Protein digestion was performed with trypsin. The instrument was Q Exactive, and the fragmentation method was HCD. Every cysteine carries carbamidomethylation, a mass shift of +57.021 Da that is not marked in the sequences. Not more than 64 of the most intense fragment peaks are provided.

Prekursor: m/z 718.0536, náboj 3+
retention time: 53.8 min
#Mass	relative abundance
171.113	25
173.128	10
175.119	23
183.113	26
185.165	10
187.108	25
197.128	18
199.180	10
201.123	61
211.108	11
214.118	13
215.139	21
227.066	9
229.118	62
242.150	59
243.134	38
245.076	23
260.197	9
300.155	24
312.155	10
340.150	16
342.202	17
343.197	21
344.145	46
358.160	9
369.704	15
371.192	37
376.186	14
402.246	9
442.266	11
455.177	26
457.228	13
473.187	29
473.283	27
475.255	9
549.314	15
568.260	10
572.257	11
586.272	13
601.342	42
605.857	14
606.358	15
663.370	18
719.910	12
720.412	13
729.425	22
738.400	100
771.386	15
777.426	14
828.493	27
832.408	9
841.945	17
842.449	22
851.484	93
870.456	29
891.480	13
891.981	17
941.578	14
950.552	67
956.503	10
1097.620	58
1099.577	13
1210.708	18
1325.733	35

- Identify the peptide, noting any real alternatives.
  * AGLEVEDIDLFVLHQANLR - 99%

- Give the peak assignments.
  738.400 y6; 851.484 y7; 950.552 y8; 229.118 int. EV; 201.123 int. EV-CO; 242.150 b3; 1097.620 y9; 344.145 int. VED; 601.342 y5; 243.134 int. LE; 371.192 b4; 1325.733 y11; 473.187 int. EVED; 473.283 y4; 171.113 int. GL; 300.155 int. GLE; 175.119 y1; 245.076 int. ED; 842.449 y14^2 M+1; 215.139 int. LE-CO; 343.197 a4; 663.370 y11^2; 1210.708 y10; 841.945 y14^2; 891.981 y15^2 M+1; 342.202 int. LEV; 340.150 int. EVE-H2O; 549.314 y9^2; 606.358 y10^2 M+1; 369.704 y6^2; 376.186 int. DLF; 605.857 y10^2; 777.426 y13^2; 891.480 y15^2; 457.228 int. VEDI; 720.412 y12^2 M+1; 719.910 y12^2; 211.108 int. EV-H2O; 358.160 int. EVE; 402.246 y3; 475.255 int. DLFV; 227.066 int. ED-H2O
Likely also present: KVEEEVGVIDILVNNAGIIK/3 at m/z 718.08, with 260.197 y2; 729.425 y7; 771.386 b7; 828.493 y8; 870.456 b8; 941.578 y9